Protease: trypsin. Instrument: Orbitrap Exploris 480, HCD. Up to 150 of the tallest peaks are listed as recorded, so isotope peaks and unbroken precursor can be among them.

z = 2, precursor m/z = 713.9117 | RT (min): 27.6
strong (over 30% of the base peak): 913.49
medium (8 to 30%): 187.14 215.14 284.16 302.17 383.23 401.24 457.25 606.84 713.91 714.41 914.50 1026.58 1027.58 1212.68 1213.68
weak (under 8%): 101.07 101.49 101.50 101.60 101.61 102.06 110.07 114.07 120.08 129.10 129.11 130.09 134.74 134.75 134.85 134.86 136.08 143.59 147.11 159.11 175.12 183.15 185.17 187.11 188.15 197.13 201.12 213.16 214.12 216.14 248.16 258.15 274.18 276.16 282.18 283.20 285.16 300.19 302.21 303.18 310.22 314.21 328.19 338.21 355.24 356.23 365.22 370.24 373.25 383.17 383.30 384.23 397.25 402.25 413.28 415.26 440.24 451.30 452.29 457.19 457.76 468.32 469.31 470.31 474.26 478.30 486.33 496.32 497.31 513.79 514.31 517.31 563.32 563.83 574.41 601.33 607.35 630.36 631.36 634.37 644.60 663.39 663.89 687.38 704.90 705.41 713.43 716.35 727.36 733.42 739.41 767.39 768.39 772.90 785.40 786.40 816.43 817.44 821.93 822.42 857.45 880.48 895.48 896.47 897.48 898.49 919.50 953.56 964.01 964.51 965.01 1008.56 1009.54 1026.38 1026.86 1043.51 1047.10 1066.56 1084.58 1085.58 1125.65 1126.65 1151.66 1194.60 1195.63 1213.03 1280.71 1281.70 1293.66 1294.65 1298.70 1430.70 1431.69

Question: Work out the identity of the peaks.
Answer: 147.11: y1, 276.16: y2, 474.26: y4, 630.36: y5, 816.43: y6, 913.49: y7, 457.25: y7^2+, 1026.58: y8, 513.79: y8^2+, 1125.65: y9, 563.32: y9^2+, 1212.68: y10, 606.84: y10^2+, 663.39: y11^2+, 215.14: b2, 302.17: b3, 401.24: b4, 953.56: b8, 1151.66: b10, 1280.71: b11, 129.10: y1-H2O, 130.09: y1-NH3, 258.15: y2-H2O, 895.48: y7-H2O, 896.47: y7-NH3, 1008.56: y8-H2O, 197.13: b2-H2O, 284.16: b3-H2O, 383.23: b4-H2O, 496.32: b5-H2O, 187.14: a2, 373.25: a4, 704.90: p-H2O^2+, 713.91: p^2+, 185.17: internal-VL-CO, 201.12: internal-LS, 213.16: internal-VL, 282.18: internal-LSV-H2O, 300.19: internal-LSV, 310.22: internal-VLP, 397.25: internal-SVLP, 413.28: internal-LSVL, 440.24: internal-PWR, 767.39: internal-PWRPTE, 102.06: Imm-E, 129.11: Imm-R, 188.15: a2 isotope, 216.14: b2 isotope, 303.18: b3 isotope, 384.23: b4-H2O isotope, 402.25: b4 isotope, 457.76: y7^2+ isotope, 497.31: b5-H2O isotope, 563.83: y9^2+ isotope, 607.35: y10^2+ isotope, 663.89: y11^2+ isotope, 705.41: p-H2O^2+ isotope, 714.41: p^2+ isotope, 768.39: internal-PWRPTE isotope, 817.44: y6 isotope, 897.48: y7-NH3 isotope, 914.50: y7 isotope, 1027.58: y8 isotope, 1126.65: y9 isotope, 1213.68: y10 isotope, 1281.70: b11 isotope

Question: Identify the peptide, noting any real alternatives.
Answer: {"TLSVLPWRPTEK": "confident"}

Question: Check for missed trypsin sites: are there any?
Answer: No.

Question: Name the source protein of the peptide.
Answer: Glutamine synthetase (glnA, O59648, Methanococcus maripaludis), residues 81 to 92.